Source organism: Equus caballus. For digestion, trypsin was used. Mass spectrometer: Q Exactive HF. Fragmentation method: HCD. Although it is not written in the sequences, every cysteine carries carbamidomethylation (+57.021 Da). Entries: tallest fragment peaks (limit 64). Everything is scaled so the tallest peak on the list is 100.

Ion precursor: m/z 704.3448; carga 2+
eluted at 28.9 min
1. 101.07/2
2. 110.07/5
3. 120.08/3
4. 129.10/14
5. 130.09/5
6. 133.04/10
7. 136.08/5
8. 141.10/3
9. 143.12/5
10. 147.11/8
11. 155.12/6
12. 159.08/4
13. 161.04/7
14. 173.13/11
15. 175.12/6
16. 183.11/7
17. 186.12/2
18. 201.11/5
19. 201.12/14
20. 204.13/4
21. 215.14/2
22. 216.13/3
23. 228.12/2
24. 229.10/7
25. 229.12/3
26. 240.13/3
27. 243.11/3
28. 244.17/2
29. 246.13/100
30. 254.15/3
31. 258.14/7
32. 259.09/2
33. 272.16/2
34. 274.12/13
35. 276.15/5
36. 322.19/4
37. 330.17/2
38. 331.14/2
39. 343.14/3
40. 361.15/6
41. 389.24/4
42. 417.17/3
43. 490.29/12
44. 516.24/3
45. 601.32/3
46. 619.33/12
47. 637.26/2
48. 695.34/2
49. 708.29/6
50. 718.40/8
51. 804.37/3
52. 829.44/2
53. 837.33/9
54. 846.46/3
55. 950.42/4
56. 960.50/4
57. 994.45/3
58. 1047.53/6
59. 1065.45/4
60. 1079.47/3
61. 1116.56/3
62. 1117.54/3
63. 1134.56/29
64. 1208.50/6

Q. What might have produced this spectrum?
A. CISSNQVETLEK - 0.99

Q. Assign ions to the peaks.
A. y1 147.11, y2 276.15, y3 389.24, y4 490.29, y5 619.33, y6 718.40, y7 846.46, y8 960.50, y9 1047.53, y10 1134.56, b2 274.12, b3 361.15, y1-H2O 129.10, y1-NH3 130.09, y2-H2O 258.14, y5-H2O 601.32, y7-NH3 829.44, y10-H2O 1116.56, y10-NH3 1117.54, b3-H2O 343.14, a1 133.04, a2 246.13, parent-H2O²⁺ 695.34, internal IS-CO 173.13, internal IS-H2O 183.11, internal IS 201.12, internal TL 215.14, internal VE 229.12, internal NQ 243.11, internal SSNQ 417.17, Q immonium 101.07

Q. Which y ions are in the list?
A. y1, y2, y3, y4, y5, y6, y7, y8, y9 and y10.